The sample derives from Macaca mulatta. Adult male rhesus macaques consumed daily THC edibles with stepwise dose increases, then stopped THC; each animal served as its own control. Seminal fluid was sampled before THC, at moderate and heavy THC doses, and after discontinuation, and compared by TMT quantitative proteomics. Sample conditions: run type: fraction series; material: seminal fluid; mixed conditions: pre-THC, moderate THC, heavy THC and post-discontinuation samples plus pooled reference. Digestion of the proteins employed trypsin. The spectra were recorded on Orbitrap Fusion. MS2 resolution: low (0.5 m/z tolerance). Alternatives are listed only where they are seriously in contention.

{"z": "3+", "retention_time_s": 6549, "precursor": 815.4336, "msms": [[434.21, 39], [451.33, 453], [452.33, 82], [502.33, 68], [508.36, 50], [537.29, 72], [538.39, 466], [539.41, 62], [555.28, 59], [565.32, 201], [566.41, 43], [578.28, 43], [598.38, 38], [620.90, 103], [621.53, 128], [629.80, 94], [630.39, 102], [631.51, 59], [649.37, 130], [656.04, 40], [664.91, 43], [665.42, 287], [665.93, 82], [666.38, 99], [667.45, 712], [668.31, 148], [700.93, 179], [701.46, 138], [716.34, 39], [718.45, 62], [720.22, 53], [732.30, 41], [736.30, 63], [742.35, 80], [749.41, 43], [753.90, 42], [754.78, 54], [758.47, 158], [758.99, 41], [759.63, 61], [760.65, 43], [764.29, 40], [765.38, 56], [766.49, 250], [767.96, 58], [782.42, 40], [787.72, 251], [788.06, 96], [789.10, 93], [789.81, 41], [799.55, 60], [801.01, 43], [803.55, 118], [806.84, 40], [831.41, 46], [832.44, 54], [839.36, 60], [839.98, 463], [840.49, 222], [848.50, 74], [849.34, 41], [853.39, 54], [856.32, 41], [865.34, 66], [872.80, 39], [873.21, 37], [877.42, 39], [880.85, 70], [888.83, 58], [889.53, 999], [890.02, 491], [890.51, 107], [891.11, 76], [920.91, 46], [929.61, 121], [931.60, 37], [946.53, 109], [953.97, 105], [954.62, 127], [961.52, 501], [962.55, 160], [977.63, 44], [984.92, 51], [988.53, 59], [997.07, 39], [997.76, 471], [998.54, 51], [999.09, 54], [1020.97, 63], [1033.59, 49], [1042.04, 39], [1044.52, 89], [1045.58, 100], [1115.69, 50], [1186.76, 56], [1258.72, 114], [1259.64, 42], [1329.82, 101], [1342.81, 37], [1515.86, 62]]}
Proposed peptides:
1. [TMTpro]-EMPADLPSLAADYVESK[TMTpro]	0.99
Error: -0.5 ppm
Bonds covered: 12 of 16
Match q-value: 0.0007
Termini: one end was not made by the enzyme
Stretches of unproven order: P3-D5, P7-L9
Ion assignments:
- 434.21: b1
- 451.33: y1
- 452.33: y1 M+1
- 537.29: a2
- 538.39: y2
- 539.41: y2 M+1
- 565.32: b2
- 566.41: b2 M+1
- 620.90: b9-H2O^2
- 629.80: b9^2
- 649.37: y3-H2O
- 665.42: b10^2
- 667.45: y3
- 668.31: y3 M+1
- 700.93: b11^2
- 742.35: y11^2
- 758.47: b12^2
- 766.49: y4
- 839.98: b13^2
- 848.50: b5
- 849.34: b5 M+1
- 889.53: b14^2
- 929.61: y5
- 953.97: b15^2
- 961.52: b6
- 962.55: b6 M+1
- 997.76: b16^2
- 1044.52: y6
- 1115.69: y7
- 1186.76: y8
- 1258.72: b9
- 1259.64: b9 M+1
- 1329.82: b10
- 1515.86: b12